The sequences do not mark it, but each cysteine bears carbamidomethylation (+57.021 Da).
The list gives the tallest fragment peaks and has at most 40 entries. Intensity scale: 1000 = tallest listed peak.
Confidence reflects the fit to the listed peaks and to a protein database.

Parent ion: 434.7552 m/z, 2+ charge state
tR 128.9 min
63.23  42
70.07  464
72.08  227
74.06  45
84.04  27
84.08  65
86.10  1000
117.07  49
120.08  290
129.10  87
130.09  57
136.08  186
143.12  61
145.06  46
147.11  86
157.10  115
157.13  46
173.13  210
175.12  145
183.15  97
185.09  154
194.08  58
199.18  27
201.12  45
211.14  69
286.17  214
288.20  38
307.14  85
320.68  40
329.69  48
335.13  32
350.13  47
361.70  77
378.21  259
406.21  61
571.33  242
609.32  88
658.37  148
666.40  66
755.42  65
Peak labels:
m/z 175.12: y1 +R
m/z 288.20: y2 +L
m/z 571.33: y4 +PW
m/z 286.17: y4++
m/z 658.37: y5 +S
m/z 329.69: y5++
m/z 755.42: y6 +P
m/z 378.21: y6++
m/z 211.14: b2 +LP
m/z 320.68: y5-H2O++
m/z 183.15: a2
m/z 157.10: int. PS-CO
m/z 185.09: int. PS
m/z 70.07: immonium P
m/z 86.10: immonium L/I
Candidate: LPSPWLR
Certainty: firm
Chemical formula: C42H65N11O9
Monoisotopic mass: 867.4967 Da
Explained intensity: 59%
Cleavages seen: 5 of 6
Order not shown by the fragments: P4-W5

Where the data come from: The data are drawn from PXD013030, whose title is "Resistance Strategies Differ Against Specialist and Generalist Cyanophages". The study examines how naturally resistant marine Synechococcus cyanobacteria resist infection by specialist and generalist cyanophages, and whether resistance acts outside the cell (blocking entry) or inside it (arrest during infection). Proteomics was run on cyanobacterial cultures infected with cyanophages, plus an uninfected culture. The sample: organism: Synechococcus; treatment: cyanophage infection. Digested with trypsin. Spectra were acquired by HCD fragmentation; the instrument was Q Exactive.